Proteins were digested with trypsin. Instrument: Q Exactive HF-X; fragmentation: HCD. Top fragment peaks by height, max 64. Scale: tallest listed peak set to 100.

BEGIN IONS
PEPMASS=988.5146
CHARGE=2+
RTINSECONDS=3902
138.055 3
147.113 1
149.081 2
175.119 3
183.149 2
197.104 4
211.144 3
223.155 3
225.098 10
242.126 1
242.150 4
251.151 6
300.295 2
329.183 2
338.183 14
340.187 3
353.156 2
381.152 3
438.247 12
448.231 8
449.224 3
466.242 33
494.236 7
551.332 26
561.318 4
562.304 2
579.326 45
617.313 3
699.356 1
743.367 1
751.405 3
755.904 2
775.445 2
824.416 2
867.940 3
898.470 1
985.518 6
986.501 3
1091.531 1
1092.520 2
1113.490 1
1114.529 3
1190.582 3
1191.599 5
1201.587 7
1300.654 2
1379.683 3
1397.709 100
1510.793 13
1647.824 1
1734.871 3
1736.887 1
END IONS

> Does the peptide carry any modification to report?
No, none to report.

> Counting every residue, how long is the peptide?
Its length is 18 residues.

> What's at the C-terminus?
Residue: arginine (R).

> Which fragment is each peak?
175.119 y1 +R; 751.405 y7; 898.470 y8 +F; 985.518 y9 +S; 1201.587 y11 +SE; 1300.654 y12 +V; 1397.709 y13 +P; 699.356 y13^2+; 1510.793 y14 +L; 755.904 y14^2+; 1734.871 y16 +SH; 867.940 y16^2+; 242.150 b2 +IQ; 329.183 b3 +S; 466.242 b4 +H; 579.326 b5 +L; 775.445 b7 +PV; 1379.683 y13-H2O; 448.231 b4-H2O; 561.318 b5-H2O; 562.304 b5-NH3; 438.247 a4; 551.332 a5; 183.149 LP-CO internal; 197.104 SH-CO internal; 211.144 LP internal; 223.155 HL-CO internal; 225.098 SH internal; 251.151 HL internal; 338.183 SHL internal; 353.156 QSH internal

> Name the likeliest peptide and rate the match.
{"IQSHLPVSESFGFTSALR": "99%"}

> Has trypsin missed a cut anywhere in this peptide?
Zero.

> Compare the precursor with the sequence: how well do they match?
m/z (calc) = 988.5154; error = -0.8 ppm.

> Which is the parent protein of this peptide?
Elongation factor 2 (PF3D7_1451100, Q8IKW5), residues 758 to 775.